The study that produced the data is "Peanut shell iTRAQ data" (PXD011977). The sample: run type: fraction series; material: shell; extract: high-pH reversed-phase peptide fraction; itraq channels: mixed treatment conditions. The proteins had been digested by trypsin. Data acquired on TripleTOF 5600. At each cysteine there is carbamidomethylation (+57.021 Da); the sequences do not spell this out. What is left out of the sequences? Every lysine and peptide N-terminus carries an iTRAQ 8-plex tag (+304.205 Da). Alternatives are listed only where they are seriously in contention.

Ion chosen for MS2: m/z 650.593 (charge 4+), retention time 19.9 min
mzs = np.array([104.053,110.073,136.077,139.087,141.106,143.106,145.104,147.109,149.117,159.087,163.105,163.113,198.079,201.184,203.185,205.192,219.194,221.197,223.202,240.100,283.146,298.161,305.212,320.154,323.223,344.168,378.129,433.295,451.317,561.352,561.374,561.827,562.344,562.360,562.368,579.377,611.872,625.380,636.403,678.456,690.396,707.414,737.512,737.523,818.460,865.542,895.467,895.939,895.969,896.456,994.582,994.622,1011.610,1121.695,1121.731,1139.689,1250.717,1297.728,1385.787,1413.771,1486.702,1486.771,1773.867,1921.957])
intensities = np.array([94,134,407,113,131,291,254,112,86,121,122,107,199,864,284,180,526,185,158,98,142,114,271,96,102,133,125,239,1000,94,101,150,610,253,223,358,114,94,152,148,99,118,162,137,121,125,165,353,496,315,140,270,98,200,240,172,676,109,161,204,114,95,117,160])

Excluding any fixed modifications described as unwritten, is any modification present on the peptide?
No, there is none to report.

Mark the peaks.
451.32 is y1 | 1250.72 is b5 | 562.34 is y2-NH3 | 895.97 is b9 2+ | 136.08 is Y immonium | 579.38 is y2 | 305.21 is tag ion | 994.62 is b3 | 433.30 is b2 2+ | 1413.77 is b6 | 737.51 is b1 | 1921.96 is b10 | 678.46 is y3 | 378.13 is internal FDD | 707.41 is b6 2+ | 1773.87 is b9-NH3 | 104.05 is M immonium

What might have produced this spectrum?
  KQEQQYFDDMVQK | 99%